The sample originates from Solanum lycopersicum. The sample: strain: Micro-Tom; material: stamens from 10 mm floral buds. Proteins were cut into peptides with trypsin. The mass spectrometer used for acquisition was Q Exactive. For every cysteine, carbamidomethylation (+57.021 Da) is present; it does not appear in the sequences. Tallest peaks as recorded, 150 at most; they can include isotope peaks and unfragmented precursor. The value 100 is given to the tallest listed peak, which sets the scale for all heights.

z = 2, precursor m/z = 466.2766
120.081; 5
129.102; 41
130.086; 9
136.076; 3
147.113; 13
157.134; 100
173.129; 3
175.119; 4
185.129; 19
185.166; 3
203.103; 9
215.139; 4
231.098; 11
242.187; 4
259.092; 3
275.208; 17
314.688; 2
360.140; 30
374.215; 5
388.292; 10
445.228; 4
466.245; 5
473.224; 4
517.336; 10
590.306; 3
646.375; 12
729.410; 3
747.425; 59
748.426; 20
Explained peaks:
mz,ion
147.113,y1
275.208,y2
388.292,y3
517.336,y4
646.375,y5
747.425,y6
374.215,y6^2
185.129,b2
129.102,y1-H2O
130.086,y1-NH3
314.688,y5-H2O^2
729.410,y6-H2O
157.134,a2
203.103,int. TE-CO
215.139,int. IT
231.098,int. TE
242.187,int. IK
259.092,int. EE
360.140,int. TEE
473.224,int. ITEE
748.426,y6 isotope
Proposed sequence: AITEEIKK (confidence 99%)
Modified residues: none
Elemental formula: C41H74N10O14
Precursor error: +0.1 ppm
Bonds covered: 6 of 7
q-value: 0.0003
Protein match: 5-methyltetrahydropteroyltriglutamate--homocysteine S-methyltransferase (ER69, A0A3Q7ILD3)
Protein positions: 466-473
Measured neutral mass: 930.539 Da
Residues the ladder does not order: A1-I2